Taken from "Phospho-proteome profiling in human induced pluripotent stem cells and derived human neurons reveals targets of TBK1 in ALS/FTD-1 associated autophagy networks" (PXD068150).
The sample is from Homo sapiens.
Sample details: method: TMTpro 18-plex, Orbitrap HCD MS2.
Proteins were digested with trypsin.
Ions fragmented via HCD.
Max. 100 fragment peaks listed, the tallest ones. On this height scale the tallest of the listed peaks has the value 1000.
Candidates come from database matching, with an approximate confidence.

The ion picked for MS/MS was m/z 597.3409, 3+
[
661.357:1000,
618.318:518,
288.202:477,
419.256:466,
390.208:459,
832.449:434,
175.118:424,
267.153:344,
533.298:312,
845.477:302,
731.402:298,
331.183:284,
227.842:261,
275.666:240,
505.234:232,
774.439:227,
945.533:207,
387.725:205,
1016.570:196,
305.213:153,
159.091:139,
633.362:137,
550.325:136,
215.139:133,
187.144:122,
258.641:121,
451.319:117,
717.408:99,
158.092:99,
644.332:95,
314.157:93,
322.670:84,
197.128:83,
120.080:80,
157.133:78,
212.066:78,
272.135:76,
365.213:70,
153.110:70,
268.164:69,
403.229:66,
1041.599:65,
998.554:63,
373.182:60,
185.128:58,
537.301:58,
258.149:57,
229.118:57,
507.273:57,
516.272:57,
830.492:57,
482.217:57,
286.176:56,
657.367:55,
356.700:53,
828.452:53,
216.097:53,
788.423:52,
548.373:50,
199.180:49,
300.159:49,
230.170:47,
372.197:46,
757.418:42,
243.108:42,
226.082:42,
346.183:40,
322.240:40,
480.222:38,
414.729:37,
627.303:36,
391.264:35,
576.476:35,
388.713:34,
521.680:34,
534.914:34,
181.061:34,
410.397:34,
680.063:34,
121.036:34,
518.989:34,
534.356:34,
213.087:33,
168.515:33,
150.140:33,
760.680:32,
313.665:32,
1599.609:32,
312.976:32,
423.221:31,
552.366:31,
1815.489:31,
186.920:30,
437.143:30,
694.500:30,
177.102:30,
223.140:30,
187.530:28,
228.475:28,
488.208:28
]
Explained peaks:
ion	m/z
int. LA-CO	157.133
y(1)-NH3	158.092
y(1)	175.118
int. LA	185.128
int. LT-CO	187.144
int. LT-H2O	197.128
int. LT	215.139
int. TN	216.097
int. ID	229.118
int. NQ	243.108
int. ALT-H2O	268.164
y(2)-NH3	272.135
int. ALT	286.176
intact tag	305.213
y(3)-H2O	372.197
y(3)-NH3	373.182
y(3)	390.208
a(1)	391.264
b(1)	419.256
y(4)-NH3	488.208
y(4)	505.234
b(2)-NH3	516.272
b(2)	533.298
y(5)	618.318
a(3)	633.362
b(3)-NH3	644.332
b(3)	661.357
y(6)	731.402
b(4)-NH3	757.418
b(4)	774.439
b(5)-NH3	828.452
y(7)	832.449
b(5)	845.477
y(8)	945.533
y(9)-H2O	998.554
y(9)	1016.570
b(7)-H2O	1041.599
Proposed sequence: [TMTpro]-NNQLALTLIDTNR (0.99)
Modifications: a TMTpro tag on the N-terminus; Elemental formula: C70[13C]7H133N21[15N]2O25; Precursor error: -0.5 ppm; Intensity explained: 59%; From protein: Receptor tyrosine-protein kinase erbB-2 (ERBB2, P04626); Organism: Homo sapiens; Order not shown by the fragments: T11-N12